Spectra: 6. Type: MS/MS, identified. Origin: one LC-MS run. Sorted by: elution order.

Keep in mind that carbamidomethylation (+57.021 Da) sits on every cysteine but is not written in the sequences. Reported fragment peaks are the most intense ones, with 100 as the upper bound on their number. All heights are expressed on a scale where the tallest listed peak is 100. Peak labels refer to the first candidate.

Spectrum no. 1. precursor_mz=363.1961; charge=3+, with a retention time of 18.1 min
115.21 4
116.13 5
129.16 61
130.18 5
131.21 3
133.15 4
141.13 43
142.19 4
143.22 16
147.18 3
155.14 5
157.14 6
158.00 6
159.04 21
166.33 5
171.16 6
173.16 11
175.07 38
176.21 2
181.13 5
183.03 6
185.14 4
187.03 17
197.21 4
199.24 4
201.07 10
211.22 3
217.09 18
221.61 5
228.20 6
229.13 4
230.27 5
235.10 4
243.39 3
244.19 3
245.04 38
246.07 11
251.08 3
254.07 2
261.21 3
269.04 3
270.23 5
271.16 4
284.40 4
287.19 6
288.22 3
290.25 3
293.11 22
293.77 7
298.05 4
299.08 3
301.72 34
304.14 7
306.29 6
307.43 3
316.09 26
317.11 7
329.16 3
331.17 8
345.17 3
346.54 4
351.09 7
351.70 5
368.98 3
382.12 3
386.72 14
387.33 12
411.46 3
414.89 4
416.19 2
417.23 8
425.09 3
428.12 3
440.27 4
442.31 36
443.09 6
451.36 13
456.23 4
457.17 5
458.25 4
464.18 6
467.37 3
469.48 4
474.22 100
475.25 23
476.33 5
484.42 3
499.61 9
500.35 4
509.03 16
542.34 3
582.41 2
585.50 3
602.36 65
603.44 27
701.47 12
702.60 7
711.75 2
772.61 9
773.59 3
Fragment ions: 175.07: y1 | 304.14: y2 | 417.23: y3 | 474.22: y4 | 602.36: y5 | 301.72: y5 2+ | 701.47: y6 | 386.72: y7 2+ | 451.36: y8 2+ | 509.03: y9 2+ | 187.03: b2 | 316.09: b3 | 442.31: y8-H2O 2+ | 159.04: a2 | 293.11: y5-NH3 2+ or y5-H2O 2+ | 475.25: y4 M+1 | 603.44: y5 M+1 | 702.60: y6 M+1
Match: ADEAVKGLER
Match confidence: 0.99
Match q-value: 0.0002
Residues the ladder does not order: none

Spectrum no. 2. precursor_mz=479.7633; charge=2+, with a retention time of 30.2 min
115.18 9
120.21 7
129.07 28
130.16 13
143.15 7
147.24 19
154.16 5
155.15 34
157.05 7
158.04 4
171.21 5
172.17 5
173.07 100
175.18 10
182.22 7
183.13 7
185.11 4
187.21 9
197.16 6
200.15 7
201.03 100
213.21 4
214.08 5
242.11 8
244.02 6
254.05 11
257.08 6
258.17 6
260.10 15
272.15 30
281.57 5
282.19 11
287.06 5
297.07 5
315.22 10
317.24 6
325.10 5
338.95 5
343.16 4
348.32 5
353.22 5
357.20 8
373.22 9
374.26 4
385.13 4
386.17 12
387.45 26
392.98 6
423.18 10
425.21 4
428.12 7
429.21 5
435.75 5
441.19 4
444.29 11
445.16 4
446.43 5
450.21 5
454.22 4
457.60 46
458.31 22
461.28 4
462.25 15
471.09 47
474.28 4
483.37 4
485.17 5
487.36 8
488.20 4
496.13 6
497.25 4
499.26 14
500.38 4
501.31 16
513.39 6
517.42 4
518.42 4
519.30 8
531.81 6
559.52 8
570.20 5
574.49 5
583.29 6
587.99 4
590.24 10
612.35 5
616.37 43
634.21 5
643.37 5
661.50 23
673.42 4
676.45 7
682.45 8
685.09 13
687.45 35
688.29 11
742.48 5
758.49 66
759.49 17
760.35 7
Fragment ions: 147.24: y1 | 260.10: y2 | 373.22: y3 | 444.29: y4 | 616.37: y6 | 687.45: y7 | 758.49: y8 | 201.03: b2 | 272.15: b3 | 343.16: b4 | 129.07: y1-H2O | 183.13: b2-H2O | 254.05: b3-H2O | 325.10: b4-H2O | 173.07: a2 | 315.22: a4 | 471.09: p-H2O 2+ | 445.16: y4 M+1 | 688.29: y7 M+1 | 759.49: y8 M+1
Match: AEAAGDAILK
Match confidence: 0.98
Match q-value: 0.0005
Residues the ladder does not order: A1-E2, G5-D6

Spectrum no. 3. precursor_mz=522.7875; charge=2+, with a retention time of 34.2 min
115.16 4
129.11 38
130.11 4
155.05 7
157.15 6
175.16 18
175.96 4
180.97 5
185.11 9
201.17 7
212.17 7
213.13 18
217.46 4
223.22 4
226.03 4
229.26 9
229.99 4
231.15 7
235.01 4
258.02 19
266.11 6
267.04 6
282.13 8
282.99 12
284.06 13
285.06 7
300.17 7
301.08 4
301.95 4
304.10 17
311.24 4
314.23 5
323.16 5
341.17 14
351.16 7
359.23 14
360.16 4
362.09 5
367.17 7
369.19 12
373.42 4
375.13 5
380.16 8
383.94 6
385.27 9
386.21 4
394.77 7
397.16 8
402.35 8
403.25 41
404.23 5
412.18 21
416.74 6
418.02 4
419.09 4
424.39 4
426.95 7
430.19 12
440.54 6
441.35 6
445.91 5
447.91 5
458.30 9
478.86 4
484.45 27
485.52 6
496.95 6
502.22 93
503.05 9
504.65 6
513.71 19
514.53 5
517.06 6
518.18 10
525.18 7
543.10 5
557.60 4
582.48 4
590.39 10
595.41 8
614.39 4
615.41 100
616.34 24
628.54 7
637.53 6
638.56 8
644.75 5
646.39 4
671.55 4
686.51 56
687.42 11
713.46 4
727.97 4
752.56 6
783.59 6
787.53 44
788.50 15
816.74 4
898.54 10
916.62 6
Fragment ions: 175.16: y1 | 304.10: y2 | 403.25: y3 | 502.22: y4 | 615.41: y5 | 686.51: y6 | 787.53: y7 | 916.62: y8 | 129.11: b2 | 258.02: b3 | 359.23: b4 | 430.19: b5 | 157.15: y1-H2O | 898.54: y8-H2O | 341.17: b4-H2O | 412.18: b5-H2O | 385.27: y3-H2O or y7-H2O 2+ | 513.71: p-H2O 2+ | 360.16: b4 M+1 | 404.23: y3 M+1 | 503.05: y4 M+1 | 616.34: y5 M+1 | 687.42: y6 M+1 | 788.50: y7 M+1
Match: GAETAIVVER
Match confidence: 0.99
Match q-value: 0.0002
Residues the ladder does not order: G1-A2

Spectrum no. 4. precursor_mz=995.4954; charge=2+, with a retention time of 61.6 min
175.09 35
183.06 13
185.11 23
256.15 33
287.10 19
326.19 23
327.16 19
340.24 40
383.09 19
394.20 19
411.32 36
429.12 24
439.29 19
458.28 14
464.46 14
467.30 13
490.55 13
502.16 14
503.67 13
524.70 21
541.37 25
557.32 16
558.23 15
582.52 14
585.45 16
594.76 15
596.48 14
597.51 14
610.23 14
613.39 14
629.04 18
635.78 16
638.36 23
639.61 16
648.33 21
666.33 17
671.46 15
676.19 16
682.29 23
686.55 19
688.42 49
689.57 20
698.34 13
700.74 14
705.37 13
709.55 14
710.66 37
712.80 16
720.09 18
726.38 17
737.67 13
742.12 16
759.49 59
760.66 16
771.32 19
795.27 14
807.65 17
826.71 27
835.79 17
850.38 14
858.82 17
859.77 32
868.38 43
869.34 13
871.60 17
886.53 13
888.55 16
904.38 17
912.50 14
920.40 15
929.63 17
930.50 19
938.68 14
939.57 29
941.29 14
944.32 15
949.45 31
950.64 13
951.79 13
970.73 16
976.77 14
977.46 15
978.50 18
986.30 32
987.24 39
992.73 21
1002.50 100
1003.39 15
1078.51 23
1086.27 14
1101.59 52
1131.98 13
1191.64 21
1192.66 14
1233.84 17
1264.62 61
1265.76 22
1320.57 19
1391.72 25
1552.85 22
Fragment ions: 175.09: y1 | 383.09: y3 | 541.37: y5 | 688.42: y6 | 759.49: y7 | 888.55: y8 | 1002.50: y9 | 1101.59: y10 | 1264.62: y11 | 868.38: y16 2+ | 185.11: b2 | 256.15: b3 | 613.39: b7 | 726.38: b8 | 698.34: a8 | 986.30: p-H2O 2+ | 760.66: y7 M+1 | 1003.39: y9 M+1 | 1265.76: y11 M+1
Match: ALAANGDIYVNEAFSAAHR
Match confidence: 0.99
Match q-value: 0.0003
Residues the ladder does not order: A1-L2, A4-D7, S15-A16, A17-H18

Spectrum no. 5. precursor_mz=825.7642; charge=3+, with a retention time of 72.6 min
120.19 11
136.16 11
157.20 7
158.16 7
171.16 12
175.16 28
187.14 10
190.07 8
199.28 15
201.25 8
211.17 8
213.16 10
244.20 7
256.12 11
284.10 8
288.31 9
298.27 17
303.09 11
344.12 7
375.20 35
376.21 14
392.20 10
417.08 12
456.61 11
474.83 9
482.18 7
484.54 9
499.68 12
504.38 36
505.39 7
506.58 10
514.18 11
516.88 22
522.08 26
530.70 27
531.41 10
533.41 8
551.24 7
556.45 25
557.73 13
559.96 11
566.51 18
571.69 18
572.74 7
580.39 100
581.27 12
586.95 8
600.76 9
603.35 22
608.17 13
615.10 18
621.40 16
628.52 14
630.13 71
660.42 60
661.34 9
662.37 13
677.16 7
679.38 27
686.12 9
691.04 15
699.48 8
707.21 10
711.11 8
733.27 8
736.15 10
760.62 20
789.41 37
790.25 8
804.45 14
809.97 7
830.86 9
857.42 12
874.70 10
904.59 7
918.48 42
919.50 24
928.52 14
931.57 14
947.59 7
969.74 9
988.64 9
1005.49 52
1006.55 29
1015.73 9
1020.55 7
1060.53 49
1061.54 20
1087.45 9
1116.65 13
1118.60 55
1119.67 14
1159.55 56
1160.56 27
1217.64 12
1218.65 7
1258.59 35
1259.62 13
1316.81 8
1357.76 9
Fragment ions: 175.16: y1 | 288.31: y2 | 375.20: y3 | 504.38: y4 | 603.35: y5 | 660.42: y6 | 789.41: y7 | 918.48: y8 | 1005.49: y9 | 1118.60: y10 | 559.96: y10 2+ | 1217.64: y11 | 1316.81: y12 | 931.57: b8 | 1060.53: b9 | 1159.55: b10 | 580.39: b10 2+ | 1258.59: b11 | 630.13: b11 2+ | 1357.76: b12 | 679.38: b12 2+ | 736.15: b13 2+ | 157.20: y1-H2O | 158.16: y1-NH3 | 699.48: y13-H2O 2+ | 857.42: b7-NH3 | 505.39: y4 M+1 | 661.34: y6 M+1 | 790.25: y7 M+1 | 919.50: y8 M+1 | 1006.55: y9 M+1 | 1061.54: b9 M+1 | 1119.67: y10 M+1 | 1160.56: b10 M+1 | 1218.65: y11 M+1 | 1259.62: b11 M+1
Match: FIRDVENGEVVVISEEGVESIR
Match confidence: 0.99
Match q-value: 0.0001
Residues the ladder does not order: F1-G8

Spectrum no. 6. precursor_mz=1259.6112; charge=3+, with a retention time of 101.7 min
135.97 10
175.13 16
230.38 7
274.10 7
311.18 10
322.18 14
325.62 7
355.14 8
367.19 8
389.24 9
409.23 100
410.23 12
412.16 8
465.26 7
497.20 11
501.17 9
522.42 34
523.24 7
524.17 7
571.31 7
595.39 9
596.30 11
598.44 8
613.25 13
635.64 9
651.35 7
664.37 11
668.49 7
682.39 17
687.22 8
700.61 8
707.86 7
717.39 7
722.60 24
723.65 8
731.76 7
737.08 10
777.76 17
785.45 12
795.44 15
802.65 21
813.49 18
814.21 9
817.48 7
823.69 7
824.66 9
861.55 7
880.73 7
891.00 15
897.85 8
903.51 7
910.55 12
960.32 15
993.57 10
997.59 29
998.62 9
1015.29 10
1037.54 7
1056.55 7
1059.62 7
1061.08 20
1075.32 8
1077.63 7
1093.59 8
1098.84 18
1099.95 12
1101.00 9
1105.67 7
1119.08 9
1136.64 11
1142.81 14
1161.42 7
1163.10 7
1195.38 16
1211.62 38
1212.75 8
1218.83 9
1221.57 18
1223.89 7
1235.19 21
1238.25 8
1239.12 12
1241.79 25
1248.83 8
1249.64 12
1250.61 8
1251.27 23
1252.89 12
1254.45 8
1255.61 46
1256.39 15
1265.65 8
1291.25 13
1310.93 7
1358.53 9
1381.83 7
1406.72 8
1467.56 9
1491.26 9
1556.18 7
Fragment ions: 175.13: y1 | 322.18: y2 | 409.23: y3 | 522.42: y4 | 635.64: y5 | 722.60: y6 | 823.69: y7 | 1098.84: y10 | 1211.62: y11 | 1310.93: y12 | 613.25: b7 | 813.49: b9 | 1061.08: b22 2+ | 311.18: b4-NH3 | 595.39: b7-H2O | 596.30: b7-NH3 | 682.39: b8-H2O | 795.44: b9-H2O | 1093.59: b12-H2O | 785.45: a9 | 910.55: y8 or b10 | 997.59: y9 or b11 | 135.97: imm Y | 410.23: y3 M+1 | 523.24: y4 M+1 | 723.65: y6 M+1 | 1099.95: y10 M+1 | 1212.75: y11 M+1
Match: QAGAATLSLPSNESYAAMQTGACDAVLTSSTSLISFR
Match confidence: 0.90
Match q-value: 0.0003
Residues the ladder does not order: Q1-L7, S8-L9, P10-A22, C23-A25, T28-S30

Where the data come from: Material from Methylorubrum extorquens PA1 was analysed. Conditions of this sample: strain: PA1; material: bacterial cells. Proteins were subjected to digestion with trypsin. For these measurements the instrument was Orbitrap Fusion and fragmentation was done by HCD. Low-resolution MS/MS; allow 0.5 m/z on fragment masses.